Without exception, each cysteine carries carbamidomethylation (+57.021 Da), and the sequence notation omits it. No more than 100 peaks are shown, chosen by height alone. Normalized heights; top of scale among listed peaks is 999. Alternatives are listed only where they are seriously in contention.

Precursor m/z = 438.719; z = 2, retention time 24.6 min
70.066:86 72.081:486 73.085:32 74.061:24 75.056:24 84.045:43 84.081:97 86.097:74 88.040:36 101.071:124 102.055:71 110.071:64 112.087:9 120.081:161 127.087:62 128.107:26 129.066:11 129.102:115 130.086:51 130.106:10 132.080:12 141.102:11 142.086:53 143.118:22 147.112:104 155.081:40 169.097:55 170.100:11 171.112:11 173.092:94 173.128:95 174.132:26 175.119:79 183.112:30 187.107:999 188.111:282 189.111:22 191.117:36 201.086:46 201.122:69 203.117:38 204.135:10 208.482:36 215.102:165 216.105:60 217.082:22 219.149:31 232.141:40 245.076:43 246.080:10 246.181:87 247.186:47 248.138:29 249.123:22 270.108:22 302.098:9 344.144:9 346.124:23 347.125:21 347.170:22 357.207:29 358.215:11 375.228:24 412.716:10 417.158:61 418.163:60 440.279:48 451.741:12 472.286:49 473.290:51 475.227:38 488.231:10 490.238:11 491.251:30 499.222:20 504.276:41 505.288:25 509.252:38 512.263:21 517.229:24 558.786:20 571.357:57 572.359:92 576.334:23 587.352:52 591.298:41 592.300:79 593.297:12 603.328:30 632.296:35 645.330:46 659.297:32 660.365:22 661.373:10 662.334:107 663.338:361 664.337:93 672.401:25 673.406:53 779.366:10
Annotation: 147.112 = y1, 246.181 = y2, 591.298 = y5, 662.334 = y6, 215.102 = b2, 129.102 = y1-H2O, 130.086 = y1-NH3, 88.040 = a1, 187.107 = a2, 344.144 = internal-DEV, 346.124 = internal-TDE, 417.158 = internal-ATDE, 72.081 = V immonium, 74.061 = T immonium, 84.045 = E-H2O immonium, 84.081 = K-NH3 immonium, 102.055 = E immonium, 73.085 = V immonium+i, 130.106 = y1-H2O+i, 188.111 = a2+i, 216.105 = b2+i
Proposed peptide: DVATDEVK (confident)
Mods: none
Formula: C36H61N9O16
Backbone bonds with an ion: 4 of 7
Organism: Amycolatopsis mediterranei
Precursor neutral mass: 875.423 Da
Residues the ladder does not order: D1-V2, T4-E6

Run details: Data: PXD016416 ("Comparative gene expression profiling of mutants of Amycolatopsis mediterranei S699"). The sample is from Amycolatopsis mediterranei S699. Conditions of this sample: material: cells. Proteins were proteolysed with trypsin. Analysis was carried out on Q Exactive.